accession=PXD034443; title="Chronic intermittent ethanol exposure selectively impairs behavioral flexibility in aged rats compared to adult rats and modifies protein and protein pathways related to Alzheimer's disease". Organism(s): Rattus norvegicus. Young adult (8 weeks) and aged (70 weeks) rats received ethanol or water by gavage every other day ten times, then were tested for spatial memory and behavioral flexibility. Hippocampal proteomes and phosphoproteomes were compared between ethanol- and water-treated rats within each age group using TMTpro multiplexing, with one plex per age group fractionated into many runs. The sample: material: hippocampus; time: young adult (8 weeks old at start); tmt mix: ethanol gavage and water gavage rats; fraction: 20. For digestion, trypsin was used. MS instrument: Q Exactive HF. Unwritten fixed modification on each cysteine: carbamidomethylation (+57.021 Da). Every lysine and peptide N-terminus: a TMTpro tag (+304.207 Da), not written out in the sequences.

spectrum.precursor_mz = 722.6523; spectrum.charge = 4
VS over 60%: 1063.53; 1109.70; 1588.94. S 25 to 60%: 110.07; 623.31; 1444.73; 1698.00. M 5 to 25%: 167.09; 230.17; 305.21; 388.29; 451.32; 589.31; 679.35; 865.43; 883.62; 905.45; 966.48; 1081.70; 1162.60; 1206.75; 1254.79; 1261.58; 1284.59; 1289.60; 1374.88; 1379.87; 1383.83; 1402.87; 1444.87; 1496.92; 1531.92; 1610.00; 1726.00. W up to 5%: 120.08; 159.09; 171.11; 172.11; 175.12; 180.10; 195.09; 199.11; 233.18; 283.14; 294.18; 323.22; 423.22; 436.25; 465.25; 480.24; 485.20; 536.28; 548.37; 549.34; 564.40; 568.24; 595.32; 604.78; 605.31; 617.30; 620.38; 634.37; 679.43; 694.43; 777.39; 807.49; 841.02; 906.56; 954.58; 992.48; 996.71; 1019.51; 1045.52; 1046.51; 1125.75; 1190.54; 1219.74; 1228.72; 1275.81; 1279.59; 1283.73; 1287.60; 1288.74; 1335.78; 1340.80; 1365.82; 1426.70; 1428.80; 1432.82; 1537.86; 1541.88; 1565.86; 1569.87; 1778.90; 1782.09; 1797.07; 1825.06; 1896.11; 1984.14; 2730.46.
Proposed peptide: MLAGKPPVEGHVPTWGFNSVR
Match probability: 99%
Modified residues: only the fixed ones | Monoisotopic mass: 2886.5824 Da | Precursor error: -0.8 ppm | Measured neutral mass: 2886.580 Da
Fragment annotation:
mz,ion
1063.53,y9
1109.70,b5
1588.94,b10
110.07,immonium H
1698.00,a11
1531.92,b9
1726.00,b11
1402.87,b8
865.43,y7
966.48,y8
679.35,y6
1374.88,a8
1162.60,y10
305.21,tag ion
1206.75,b6
167.09,internal-GH-CO
1081.70,a5
423.22,internal-PPVE
1046.51,y9-NH3
480.24,internal-PPVEG
1797.07,a12
1778.90,y16
436.25,b1
605.31,y5-NH3
1825.06,b12
175.12,y1
549.34,b2
620.38,b3
617.30,internal-PPVEGH
120.08,immonium F
159.09,immonium W
171.11,internal-PT-CO
172.11,y3-H2O(2+)
1045.52,y9-H2O
294.18,internal-PPV
199.11,internal-PT
195.09,internal-GH